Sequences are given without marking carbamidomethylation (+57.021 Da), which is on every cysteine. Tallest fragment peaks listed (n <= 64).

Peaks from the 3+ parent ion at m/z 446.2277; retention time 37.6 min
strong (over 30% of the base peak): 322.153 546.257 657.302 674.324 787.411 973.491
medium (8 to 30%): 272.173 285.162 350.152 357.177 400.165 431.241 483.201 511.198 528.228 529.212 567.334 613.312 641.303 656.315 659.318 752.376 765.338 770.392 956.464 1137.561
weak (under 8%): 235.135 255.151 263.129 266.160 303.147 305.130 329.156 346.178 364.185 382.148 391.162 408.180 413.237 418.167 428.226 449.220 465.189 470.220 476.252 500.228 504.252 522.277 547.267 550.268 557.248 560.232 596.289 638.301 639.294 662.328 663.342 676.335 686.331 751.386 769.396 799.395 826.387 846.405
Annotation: 431.241 (y3 +FHK) | 546.257 (y4 +D) | 674.324 (y5 +Q) | 787.411 (y6 +L) | 973.491 (y7 +W) | 364.185 (b3 +TVY) | 550.268 (b4 +W) | 663.342 (b5 +L) | 266.160 (y2-18) | 656.315 (y5-18) | 657.302 (y5-17) | 329.156 (y5-17^2) | 769.396 (y6-18) | 770.392 (y6-17) | 956.464 (y7-17) | 346.178 (b3-18) | 322.153 (YW-28 internal) | 350.152 (YW internal) | 357.177 (LQD internal) | 391.162 (QDF internal) | 428.226 (WLQ internal) | 449.220 (VYW internal)
Peptide matches:
* TVYWLQDFHK, probability 99%
Modified residues: none
Chemical formula: C65H89N15O16
Calculated monoisotopic mass: 1335.6612 Da
Explained intensity: 61%
Residues the ladder does not order: T1-Y3, F8-K10

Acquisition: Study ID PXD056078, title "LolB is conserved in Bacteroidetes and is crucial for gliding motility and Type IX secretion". This one is from Flavobacterium johnsoniae. The proteins had been digested by trypsin. Instrument used: timsTOF Pro.